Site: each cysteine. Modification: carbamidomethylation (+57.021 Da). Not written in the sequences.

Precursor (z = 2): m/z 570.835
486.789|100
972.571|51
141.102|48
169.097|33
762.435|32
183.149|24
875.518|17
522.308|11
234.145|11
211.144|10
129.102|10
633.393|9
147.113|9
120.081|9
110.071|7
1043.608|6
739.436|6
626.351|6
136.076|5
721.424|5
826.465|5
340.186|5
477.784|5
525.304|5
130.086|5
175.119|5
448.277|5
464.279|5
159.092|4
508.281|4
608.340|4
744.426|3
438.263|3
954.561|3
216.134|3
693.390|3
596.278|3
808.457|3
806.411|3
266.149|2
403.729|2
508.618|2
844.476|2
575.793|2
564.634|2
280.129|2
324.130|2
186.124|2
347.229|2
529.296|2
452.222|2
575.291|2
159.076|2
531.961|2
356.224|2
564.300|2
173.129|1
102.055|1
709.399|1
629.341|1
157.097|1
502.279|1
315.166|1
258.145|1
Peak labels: 129.102 -> y1-H2O, 130.086 -> y1-NH3, 141.102 -> a2, 147.113 -> y1, 169.097 -> b2, 216.134 -> y2-H2O, 234.145 -> y2, 266.149 -> b3, 347.229 -> y3, 438.263 -> y8++, 477.784 -> y9-H2O++, 486.789 -> y9++, 522.308 -> y10++, 608.340 -> b6, 626.351 -> PQLTVS internal, 875.518 -> y8, 954.561 -> y9-H2O, 972.571 -> y9, 1043.608 -> y10
Proposed sequence: PAPQLTVSLSK
ID confidence: 50%
Alternatives: PAPLQTVSLSK (confidence 50%)
The peaks leave doubt about the order of one residue pair.
Measured neutral mass: 1139.655 Da

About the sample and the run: For digestion, trypsin was used. Run on Q Exactive HF-X.